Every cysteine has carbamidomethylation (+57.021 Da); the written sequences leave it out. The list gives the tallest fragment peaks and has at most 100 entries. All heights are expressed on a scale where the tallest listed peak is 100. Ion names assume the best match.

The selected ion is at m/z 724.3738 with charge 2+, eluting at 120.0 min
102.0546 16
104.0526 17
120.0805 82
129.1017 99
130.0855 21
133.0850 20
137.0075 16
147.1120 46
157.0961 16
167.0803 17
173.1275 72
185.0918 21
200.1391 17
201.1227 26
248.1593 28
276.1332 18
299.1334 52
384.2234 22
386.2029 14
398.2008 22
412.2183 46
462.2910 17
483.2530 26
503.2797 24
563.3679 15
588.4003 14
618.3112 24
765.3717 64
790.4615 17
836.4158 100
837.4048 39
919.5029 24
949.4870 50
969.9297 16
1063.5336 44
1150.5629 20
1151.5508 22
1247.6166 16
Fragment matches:
y1: 147.1120
y5: 503.2797
y6: 618.3112
y7: 765.3717
y8: 836.4158
y9: 949.4870
y10: 1063.5336
y11: 1150.5629
y12: 1247.6166
b2: 201.1227
y1-H2O: 129.1017
y1-NH3: 130.0855
y2-H2O: 200.1391
a2: 173.1275
int PS-CO: 157.0961
int PS-H2O: 167.0803
int PS: 185.0918
int PSN: 299.1334
int SNLA: 386.2029
int LPSN: 412.2183
int PSNLA: 483.2530
imm. F: 120.0805
Candidate: SLPSNLAFN[+0.9840]GDLAK
Match probability: 99%
Mods: deamidation on N9 | Formula: C64H102N16O22 | Precursor error: -1.7 ppm | Precursor neutral mass: 1446.733 Da | Stretches of unproven order: S1-L2, G10-A13

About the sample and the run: The study covers Macaca mulatta and Rattus norvegicus. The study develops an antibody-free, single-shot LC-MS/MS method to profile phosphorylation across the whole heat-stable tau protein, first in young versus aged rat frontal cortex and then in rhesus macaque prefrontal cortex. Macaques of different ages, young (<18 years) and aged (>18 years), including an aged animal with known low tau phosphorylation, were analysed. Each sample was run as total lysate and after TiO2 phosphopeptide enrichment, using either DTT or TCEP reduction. The sample: material: dorsolateral prefrontal cortex; time: 7 years of age; age group: young; extract: heat-stable fraction, total lysate (unenriched). Protease: trypsin. The measurements were made on Q Exactive.